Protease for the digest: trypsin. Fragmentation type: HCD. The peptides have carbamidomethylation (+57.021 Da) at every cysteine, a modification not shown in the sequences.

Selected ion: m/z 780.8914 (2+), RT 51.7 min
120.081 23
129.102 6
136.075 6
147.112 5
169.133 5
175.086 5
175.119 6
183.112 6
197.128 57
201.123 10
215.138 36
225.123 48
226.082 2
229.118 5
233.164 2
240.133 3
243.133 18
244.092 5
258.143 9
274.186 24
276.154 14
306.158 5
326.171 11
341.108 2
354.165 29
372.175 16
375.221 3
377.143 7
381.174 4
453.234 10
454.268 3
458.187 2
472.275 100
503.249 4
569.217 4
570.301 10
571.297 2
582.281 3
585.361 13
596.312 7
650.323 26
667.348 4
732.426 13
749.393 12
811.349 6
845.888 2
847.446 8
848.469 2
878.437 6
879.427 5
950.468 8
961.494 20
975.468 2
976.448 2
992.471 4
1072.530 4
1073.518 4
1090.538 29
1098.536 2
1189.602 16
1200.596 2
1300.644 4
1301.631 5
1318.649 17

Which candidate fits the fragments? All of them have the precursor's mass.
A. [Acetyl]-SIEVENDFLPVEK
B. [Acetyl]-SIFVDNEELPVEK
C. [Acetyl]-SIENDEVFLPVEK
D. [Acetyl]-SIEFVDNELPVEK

Answer: A

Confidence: high, 99%
Fragment matches: 147.112 -> y1; 276.154 -> y2; 375.221 -> y3; 472.275 -> y4; 585.361 -> y5; 732.426 -> y6; 847.446 -> y7; 961.494 -> y8; 1090.538 -> y9; 1189.602 -> y10; 1318.649 -> y11; 243.133 -> b2; 372.175 -> b3; 129.102 -> y1-18; 258.143 -> y2-18; 454.268 -> y4-18; 1072.530 -> y9-18; 1073.518 -> y9-17; 1300.644 -> y11-18; 1301.631 -> y11-17; 225.123 -> b2-18; 354.165 -> b3-18; 453.234 -> b4-18; 811.349 -> b7-18; 215.138 -> a2; 169.133 -> internal PV-28; 197.128 -> internal PV; 201.123 -> internal EV-28; 226.082 -> internal EN-18; 229.118 -> internal EV; 244.092 -> internal EN; 326.171 -> internal PVE; 377.143 -> internal NDF; 458.187 -> internal VEND; 120.081 -> immonium F